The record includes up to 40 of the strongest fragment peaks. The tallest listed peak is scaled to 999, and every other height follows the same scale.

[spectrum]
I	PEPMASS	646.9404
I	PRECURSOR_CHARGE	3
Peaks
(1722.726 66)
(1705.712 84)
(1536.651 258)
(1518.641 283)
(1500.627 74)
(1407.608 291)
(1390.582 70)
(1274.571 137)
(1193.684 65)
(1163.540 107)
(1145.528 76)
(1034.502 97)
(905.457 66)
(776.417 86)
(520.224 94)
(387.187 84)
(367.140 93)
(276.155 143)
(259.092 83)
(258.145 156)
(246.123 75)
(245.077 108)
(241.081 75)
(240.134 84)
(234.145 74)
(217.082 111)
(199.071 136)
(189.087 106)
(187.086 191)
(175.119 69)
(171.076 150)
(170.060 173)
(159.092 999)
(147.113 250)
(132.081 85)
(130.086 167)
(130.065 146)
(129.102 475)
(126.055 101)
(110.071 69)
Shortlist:
#1 ESWEDEEEEKKDEEK 99%
Precursor mass error: -1.1 ppm
Intensity explained: 76%
Cleavages seen: 10 of 14
Identified fragments:
m/z 129.102: y1-H2O
m/z 130.086: y1-NH3
m/z 147.113: y1
m/z 159.092: Imm-W
m/z 189.087: a2
m/z 199.071: b2-H2O
m/z 217.082: b2
m/z 241.081: internal EE-H2O
m/z 245.077: internal ED
m/z 258.145: y2-H2O
m/z 259.092: internal EE
m/z 276.155: y2
m/z 387.187: y3-H2O
m/z 520.224: y4
m/z 776.417: y6
m/z 905.457: y7
m/z 1034.502: y8
m/z 1145.528: y9-H2O
m/z 1163.540: y9
m/z 1274.571: y10-H2O
m/z 1390.582: y11-NH3
m/z 1407.608: y11
m/z 1518.641: y12-H2O
m/z 1536.651: y12
m/z 1705.712: y13-NH3
m/z 1722.726: y13

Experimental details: Species listed for the study: Spodoptera frugiperda and Trichoplusia ni. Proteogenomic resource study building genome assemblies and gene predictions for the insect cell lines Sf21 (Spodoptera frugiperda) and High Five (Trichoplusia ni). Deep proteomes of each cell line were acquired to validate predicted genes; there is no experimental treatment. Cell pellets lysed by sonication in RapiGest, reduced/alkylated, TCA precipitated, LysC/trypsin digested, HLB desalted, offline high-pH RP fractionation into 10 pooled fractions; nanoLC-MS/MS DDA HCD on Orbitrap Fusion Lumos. Digestion protease: trypsin. Fragments with a clear isotope pattern were recalculated as singly charged ions.